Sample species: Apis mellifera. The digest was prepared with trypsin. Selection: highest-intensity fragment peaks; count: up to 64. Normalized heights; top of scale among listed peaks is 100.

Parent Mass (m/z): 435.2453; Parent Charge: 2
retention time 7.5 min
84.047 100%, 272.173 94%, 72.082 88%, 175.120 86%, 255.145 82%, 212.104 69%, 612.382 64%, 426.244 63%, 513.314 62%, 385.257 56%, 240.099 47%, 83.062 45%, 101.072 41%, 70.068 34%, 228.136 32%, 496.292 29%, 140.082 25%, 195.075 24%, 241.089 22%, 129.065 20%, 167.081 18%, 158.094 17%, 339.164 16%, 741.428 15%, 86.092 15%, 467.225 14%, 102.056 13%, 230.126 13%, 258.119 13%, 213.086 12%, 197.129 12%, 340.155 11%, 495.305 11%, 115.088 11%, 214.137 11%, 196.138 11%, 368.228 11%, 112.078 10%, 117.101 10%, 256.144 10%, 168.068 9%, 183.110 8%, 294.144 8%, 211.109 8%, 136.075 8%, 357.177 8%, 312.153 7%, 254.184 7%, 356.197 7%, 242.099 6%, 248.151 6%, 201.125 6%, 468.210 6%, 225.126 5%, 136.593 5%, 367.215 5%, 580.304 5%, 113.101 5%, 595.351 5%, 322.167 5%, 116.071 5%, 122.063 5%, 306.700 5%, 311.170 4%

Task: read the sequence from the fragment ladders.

For precursor m/z 435.2453 and charge 2+: neutral mass 868.476 Da.

Take water plus a proton (19.018) as the start and read the y series from the C-terminus:
y1 175.120: +156.102 = R
y2 272.173: +97.053 = P
y3 385.257: +113.084 = L/I
y4 513.314: +128.057 = Q
y5 612.382: +99.068 = V
y6 741.428: +129.046 = E
MH+ minus the last y ion: 128.06 = Q

The peptide matched here is QEVQLPR; its mass is calculated as 868.477 Da. These steps cannot tell L from I.

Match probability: 99%
Marked peaks:
70.068: imm. P
72.082: imm. V
84.047: imm. E-H2O
101.072: a1
102.056: imm. E
158.094: y1-NH3
175.120: y1
228.136: VQ internal
240.099: b2-H2O
255.145: y2-NH3
256.144: y2-NH3 isotope
272.173: y2
306.700: y5^2+
339.164: b3-H2O
340.155: b3-NH3
357.177: b3
368.228: y3-NH3
385.257: y3
426.244: p-H2O^2+
467.225: b4-H2O
468.210: b4-NH3
495.305: y4-H2O
496.292: y4-NH3
513.314: y4
580.304: b5-H2O
595.351: y5-NH3
612.382: y5
741.428: y6